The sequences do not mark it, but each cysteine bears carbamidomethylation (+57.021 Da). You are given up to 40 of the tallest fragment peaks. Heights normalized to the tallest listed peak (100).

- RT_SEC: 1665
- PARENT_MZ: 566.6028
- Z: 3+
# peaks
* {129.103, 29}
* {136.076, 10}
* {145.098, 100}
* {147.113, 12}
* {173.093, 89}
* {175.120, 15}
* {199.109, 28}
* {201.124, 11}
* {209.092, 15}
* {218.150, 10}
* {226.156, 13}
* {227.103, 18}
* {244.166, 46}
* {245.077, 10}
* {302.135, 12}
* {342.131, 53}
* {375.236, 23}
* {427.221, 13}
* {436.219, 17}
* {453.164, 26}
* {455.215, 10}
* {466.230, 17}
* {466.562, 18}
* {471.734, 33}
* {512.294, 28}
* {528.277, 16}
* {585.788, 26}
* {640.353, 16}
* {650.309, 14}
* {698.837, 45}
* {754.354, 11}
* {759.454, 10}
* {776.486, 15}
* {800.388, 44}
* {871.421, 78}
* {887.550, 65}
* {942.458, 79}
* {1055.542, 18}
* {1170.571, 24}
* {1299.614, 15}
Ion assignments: 175.120 is y1 +R | 375.236 is y3 +SL | 512.294 is y4 +H | 640.353 is y5 +Q | 800.388 is y6 +C | 871.421 is y7 +A | 436.219 is y7++ | 942.458 is y8 +A | 471.734 is y8++ | 1055.542 is y9 +L | 528.277 is y9++ | 1170.571 is y10 +D | 585.788 is y10++ | 1299.614 is y11 +E | 650.309 is y11++ | 698.837 is y12++ +P | 466.230 is y12+++ | 173.093 is b2 +TA | 302.135 is b3 +E | 754.354 is y13-H2O++ | 145.098 is a2 | 199.109 is int(EP-CO) | 201.124 is int(SL) | 209.092 is int(EP-H2O) | 227.103 is int(EP) | 245.077 is int(ED) | 342.131 is int(PED) | 455.215 is int(PEDL) | 466.562 is y12+++ isotope
Assignment: TAEPEDLAACQHSLR 99%
Modifications: only the fixed ones; Formula: C69H112N22O26S; Theoretical neutral mass: 1696.7839 Da; Precursor error: +1.6 ppm; Bonds covered: 12 of 14; Protein: Aminoglycoside phosphotransferase domain-containing protein (FUG_LOCUS477404, A0A2H3H3I7); Position in protein: 185-199; Taxon: Gibberella zeae

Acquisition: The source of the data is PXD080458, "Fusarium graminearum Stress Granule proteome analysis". The sample under study is from Fusarium graminearum. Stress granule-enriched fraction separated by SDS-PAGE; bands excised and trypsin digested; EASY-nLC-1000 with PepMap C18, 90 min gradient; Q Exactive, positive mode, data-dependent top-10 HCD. The sample: extract: stress granule-enriched fraction. Digested with trypsin. These spectra were measured on Q Exactive.